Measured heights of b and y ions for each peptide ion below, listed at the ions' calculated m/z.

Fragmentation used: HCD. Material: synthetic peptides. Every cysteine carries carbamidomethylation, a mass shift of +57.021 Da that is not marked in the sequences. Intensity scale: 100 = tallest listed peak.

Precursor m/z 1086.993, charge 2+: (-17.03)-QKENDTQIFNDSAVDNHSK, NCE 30
234.145[3] [y2] 240.134[3] [b2] 369.177[2] [b3] 371.204[5] [y3] 483.220[4] [b4]
485.247[15] [y4] 598.247[15] [b5] 600.274[12] [y5] 601.278[2] [b10++] 699.342[6] [y6]
770.379[4] [y7] 827.353[7] [b7] 857.411[14] [y8] 940.437[8] [b8] 967.430[1] [y17++]
970.424[3] [b17++] 972.438[7] [y9] 1013.940[3] [b18++] 1087.505[100] [b9] 1201.548[3] [b10]
1233.549[29] [y11] 1316.575[4] [b11] 1346.634[13] [y12] 1474.645[4] [b13] 1573.713[1] [b14]
1575.740[4] [y14] 1688.740[3] [b15] 1690.767[2] [y15]

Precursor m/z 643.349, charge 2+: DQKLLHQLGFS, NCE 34
106.050[30] [y1] 244.093[100] [b2] 253.118[65] [y2] 310.140[10] [y3] 368.211[13] [b6++]
372.188[18] [b3] 401.216[10] [y7++] 423.224[19] [y4] 432.240[91] [b7++] 457.758[3] [y8++]
485.272[53] [b4] 488.782[19] [b8++] 517.293[48] [b9++] 521.806[15] [y9++] 551.282[15] [y5]
585.835[15] [y10++] 590.827[23] [b10++] 598.356[24] [b5] 688.341[48] [y6] 735.415[46] [b6]
801.425[16] [y7] 863.473[22] [b7] 914.509[19] [y8] 976.557[14] [b8] 1033.579[18] [b9]
1042.604[20] [y9] 1180.647[2] [b10]

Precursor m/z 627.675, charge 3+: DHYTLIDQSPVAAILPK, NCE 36
147.113[15] [y1] 244.166[100] [y2] 253.093[83] [b2] 357.250[31] [y3] 372.190[2] [b6++]
404.768[34] [y8++] 416.156[56] [b3] 429.703[6] [b7++] 470.334[9] [y4] 517.204[70] [b4]
537.249[5] [b9++] 541.371[16] [y5] 612.408[56] [y6] 630.288[82] [b5] 711.476[27] [y7]
743.372[51] [b6] 808.529[70] [y8] 858.399[32] [b7] 895.561[15] [y9] 986.458[9] [b8]
1073.490[7] [b9] 1138.647[2] [y11]

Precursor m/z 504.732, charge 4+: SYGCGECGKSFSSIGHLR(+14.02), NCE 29
189.135[6] [y1] 220.142[7] [y3++] 248.653[13] [y4++] 251.103[25] [b2] 302.219[8] [y2]
305.195[7] [y5++] 308.124[3] [b3] 348.711[7] [y6++] 392.227[11] [y7++] 439.278[12] [y3]
454.903[7] [y12+++] 496.299[80] [y4] 509.277[7] [y9++] 516.924[28] [y14+++] 570.268[33] [y15+++]
573.325[5] [y10++] 589.275[92] [y16+++] 601.836[17] [y11++] 609.383[17] [y5] 643.630[7] [y17+++]
681.851[37] [y12++] 696.415[19] [y6] 746.372[12] [y13++] 774.883[100] [y14++] 783.447[22] [y7]
883.409[2] [y16++] 930.516[10] [y8] 1017.548[14] [y9]

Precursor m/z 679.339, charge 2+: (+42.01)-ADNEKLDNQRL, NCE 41
132.102[3] [y1] 229.082[37] [b2] 288.203[15] [y2] 343.125[13] [b3] 416.262[17] [y3]
443.759[18] [y7++] 472.167[8] [b4] 508.280[2] [y8++] 530.305[97] [y4] 613.792[1] [b10++]
622.815[3] [y10++] 645.331[100] [y5] 713.346[3] [b6] 758.416[81] [y6] 828.373[1] [b7]
886.510[33] [y7] 1015.553[11] [y8] 1129.596[3] [y9] 1244.623[2] [y10]

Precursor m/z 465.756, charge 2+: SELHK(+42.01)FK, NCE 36
147.113[26] [y1] 217.082[78] [b2] 294.181[26] [y2] 301.176[68] [y4++] 330.166[1] [b3]
357.719[19] [y5++] 464.287[100] [y3] 467.225[11] [b4] 601.346[62] [y4] 637.330[10] [b5]
714.430[29] [y5] 784.399[1] [b6] 843.472[2] [y6]